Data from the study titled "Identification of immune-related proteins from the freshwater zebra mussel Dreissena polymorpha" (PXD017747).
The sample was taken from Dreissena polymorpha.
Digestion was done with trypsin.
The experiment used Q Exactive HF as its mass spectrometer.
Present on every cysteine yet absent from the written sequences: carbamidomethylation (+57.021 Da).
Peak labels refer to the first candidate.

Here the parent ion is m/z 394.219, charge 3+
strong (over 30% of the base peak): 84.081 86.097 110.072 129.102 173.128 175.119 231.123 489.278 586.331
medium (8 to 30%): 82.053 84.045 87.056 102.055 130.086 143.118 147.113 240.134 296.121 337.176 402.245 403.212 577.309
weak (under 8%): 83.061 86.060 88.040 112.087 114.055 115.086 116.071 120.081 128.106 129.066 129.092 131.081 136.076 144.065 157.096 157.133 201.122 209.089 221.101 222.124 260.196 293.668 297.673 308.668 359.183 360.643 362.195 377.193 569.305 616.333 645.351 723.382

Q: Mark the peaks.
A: 84.045 (immonium E-18) | 84.081 (immonium K-17) | 86.097 (immonium L/I) | 87.056 (immonium N) | 102.055 (immonium E) | 110.072 (immonium H) | 112.087 (immonium R-17) | 173.128 (a2) | 175.119 (y1) | 201.122 (b2) | 293.668 (y5^2) | 362.195 (y6^2) | 402.245 (y3) | 489.278 (y4) | 569.305 (y5-17) | 577.309 (b5-18) | 586.331 (y5) | 723.382 (y6)

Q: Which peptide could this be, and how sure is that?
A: SLEKHPSLNR
Posterior probability: 0.99

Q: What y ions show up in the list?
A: y1, y3, y4, y5 and y6.